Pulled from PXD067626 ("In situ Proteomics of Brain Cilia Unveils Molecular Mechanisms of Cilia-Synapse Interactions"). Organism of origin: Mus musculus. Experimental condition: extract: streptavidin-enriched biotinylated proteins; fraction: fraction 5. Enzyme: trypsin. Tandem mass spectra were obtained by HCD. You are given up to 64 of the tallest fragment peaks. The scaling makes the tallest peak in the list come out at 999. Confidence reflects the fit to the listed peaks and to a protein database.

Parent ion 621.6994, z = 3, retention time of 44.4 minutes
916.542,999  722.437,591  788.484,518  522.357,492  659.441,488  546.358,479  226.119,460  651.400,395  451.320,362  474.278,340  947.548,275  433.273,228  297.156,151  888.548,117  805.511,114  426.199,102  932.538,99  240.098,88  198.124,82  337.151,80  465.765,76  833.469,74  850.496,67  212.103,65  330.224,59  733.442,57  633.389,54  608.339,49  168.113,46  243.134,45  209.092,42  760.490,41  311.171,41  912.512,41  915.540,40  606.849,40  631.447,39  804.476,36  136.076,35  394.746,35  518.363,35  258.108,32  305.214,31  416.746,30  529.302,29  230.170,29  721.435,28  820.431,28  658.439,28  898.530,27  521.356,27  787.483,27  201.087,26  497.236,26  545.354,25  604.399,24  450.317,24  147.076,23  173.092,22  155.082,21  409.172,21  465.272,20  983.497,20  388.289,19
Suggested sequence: (tmtpro)-QLLEQPQAEAK(tmtpro) (0.99)
PTMs: a TMTpro tag on the N-terminus and a TMTpro tag on K11
Molecular formula: C70[13C]14H141N17[15N]4O25
Matched intensity: 85%
Cleavages seen: 10 of 10
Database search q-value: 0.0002
Protein: Dystrophin (Dmd, P11531)
Protein positions: 3588-3598
Residues whose order the peaks leave open: none
Assignments: 173.09 -> internal AE-CO, 198.12 -> internal QP-CO, 201.09 -> internal AE, 226.12 -> internal QP, 240.10 -> internal EQ-H2O, 243.13 -> internal LE, 258.11 -> internal EQ, 297.16 -> internal PQA, 305.21 -> cleaved tag, 416.75 -> y_5-H2O++, 426.20 -> internal PQAE, 433.27 -> b_1, 451.32 -> y_1, 465.27 -> y_6-H2O++, 465.77 -> y_6-NH3++, 474.28 -> y_6++, 497.24 -> internal PQAEA, 518.36 -> a_2, 522.36 -> y_2, 529.30 -> y_7-H2O++, 546.36 -> b_2, 631.45 -> a_3, 633.39 -> y_3-H2O, 651.40 -> y_3, 659.44 -> b_3, 722.44 -> y_4, 760.49 -> a_4, 788.48 -> b_4, 833.47 -> y_5-NH3, 850.50 -> y_5, 888.55 -> a_5, 898.53 -> b_5-H2O, 916.54 -> b_5, 947.55 -> y_6